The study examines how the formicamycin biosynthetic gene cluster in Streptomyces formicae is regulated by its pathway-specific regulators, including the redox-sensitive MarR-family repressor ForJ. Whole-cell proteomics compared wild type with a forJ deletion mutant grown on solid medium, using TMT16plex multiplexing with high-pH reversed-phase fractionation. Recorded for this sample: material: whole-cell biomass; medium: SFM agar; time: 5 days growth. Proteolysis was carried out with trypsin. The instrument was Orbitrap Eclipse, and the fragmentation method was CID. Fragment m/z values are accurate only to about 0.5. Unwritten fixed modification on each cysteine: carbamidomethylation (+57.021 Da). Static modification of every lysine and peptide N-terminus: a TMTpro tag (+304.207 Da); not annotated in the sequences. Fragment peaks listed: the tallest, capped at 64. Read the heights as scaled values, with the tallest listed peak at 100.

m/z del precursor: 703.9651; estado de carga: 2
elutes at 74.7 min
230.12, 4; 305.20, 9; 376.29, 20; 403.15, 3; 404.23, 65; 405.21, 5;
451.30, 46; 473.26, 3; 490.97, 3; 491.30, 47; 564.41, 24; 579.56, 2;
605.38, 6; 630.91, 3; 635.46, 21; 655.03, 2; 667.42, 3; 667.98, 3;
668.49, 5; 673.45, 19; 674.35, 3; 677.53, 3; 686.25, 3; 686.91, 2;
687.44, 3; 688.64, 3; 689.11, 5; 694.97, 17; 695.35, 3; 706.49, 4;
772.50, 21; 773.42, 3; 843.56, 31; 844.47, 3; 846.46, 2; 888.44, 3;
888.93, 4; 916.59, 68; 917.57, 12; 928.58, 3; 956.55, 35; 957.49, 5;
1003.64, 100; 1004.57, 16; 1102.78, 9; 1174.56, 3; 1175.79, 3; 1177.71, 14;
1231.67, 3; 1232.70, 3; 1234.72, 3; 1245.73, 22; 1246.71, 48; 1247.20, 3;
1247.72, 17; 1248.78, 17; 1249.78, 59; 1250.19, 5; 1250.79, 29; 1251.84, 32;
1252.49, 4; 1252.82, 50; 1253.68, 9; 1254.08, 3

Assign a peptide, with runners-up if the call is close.
1) VSPIAALK 99%

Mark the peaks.
1003.64 y7, 916.59 y6, 404.23 b1, 491.30 b2, 451.30 y1, 956.55 b7, 843.56 b6, 564.41 y2, 772.50 b5, 635.46 y3, 376.29 a1, 673.45 a4, 694.97 precursor-H2O^2, 1004.57 y7 13C, 917.57 y6 13C, 405.21 b1 13C, 957.49 b7 13C, 706.49 y4, 773.42 b5 13C, 473.26 b2-H2O, 844.47 b6 13C, 928.58 a7

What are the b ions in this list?
b1, b2, b5, b6 and b7.